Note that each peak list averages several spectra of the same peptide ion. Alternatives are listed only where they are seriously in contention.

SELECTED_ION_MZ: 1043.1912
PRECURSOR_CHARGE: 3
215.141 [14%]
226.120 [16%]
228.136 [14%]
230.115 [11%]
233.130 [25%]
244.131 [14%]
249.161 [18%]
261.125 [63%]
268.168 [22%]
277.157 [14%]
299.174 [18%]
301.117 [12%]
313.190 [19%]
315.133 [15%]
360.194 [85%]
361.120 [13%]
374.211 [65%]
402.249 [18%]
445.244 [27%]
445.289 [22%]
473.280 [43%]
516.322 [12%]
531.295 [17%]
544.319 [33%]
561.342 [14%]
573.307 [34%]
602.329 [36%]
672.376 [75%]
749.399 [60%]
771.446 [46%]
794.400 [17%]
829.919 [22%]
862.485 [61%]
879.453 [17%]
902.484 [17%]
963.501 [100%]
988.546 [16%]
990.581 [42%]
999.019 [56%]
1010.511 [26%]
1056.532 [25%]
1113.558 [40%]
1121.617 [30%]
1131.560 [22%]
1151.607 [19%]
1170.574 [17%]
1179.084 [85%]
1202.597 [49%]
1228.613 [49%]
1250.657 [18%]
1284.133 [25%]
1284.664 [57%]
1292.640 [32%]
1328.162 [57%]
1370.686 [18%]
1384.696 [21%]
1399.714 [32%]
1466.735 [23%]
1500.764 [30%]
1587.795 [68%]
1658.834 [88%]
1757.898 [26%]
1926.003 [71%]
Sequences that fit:
* VPYIAQVMNDAPAVASTDYMKLFAEQVR - 0.99
Modified residues: none
Molecular formula: C140H219N35O42S2
Calculated mass: 3126.5518 Da
Protein's organism: Escherichia coli
Order taken from the database: V1-Y3, P12-A13, D18-Y19, Q26-R28
Peak assignments:
228.136  int(QV)
233.130  int(PY-CO)
249.161  int(YI-CO)
261.125  int(PY)
268.168  int(PAV)
277.157  int(YI)
299.174  int(AQV)
301.117  int(NDA)
313.190  int(IAQ)
360.194  b3
361.120  int(MND)
374.211  int(PYI)
402.249  y3
445.244  int(PYIA)
445.289  a4
473.280  b4
516.322  a5
531.295  y4
544.319  b5
573.307  int(PYIAQ)
602.329  y5
672.376  b6
749.399  y6
771.446  b7
794.400  y13^2
829.919  y14^2
862.485  y7
879.453  y15^2
902.484  b8
963.501  y17^2
990.581  y8
999.019  y18^2
1056.532  y19^2
1113.558  y20^2
1121.617  y9
1131.560  b10
1179.084  y21^2
1202.597  b11
1228.613  y22^2
1284.133  y23-NH3^2
1292.640  y23^2
1328.162  y24^2
1370.686  b13
1384.696  y25^2
1399.714  y11
1500.764  y12
1587.795  y13
1658.834  y14
1757.898  y15
1926.003  y17

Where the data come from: Source organism: Escherichia coli. MS/MS fragmentation: HCD.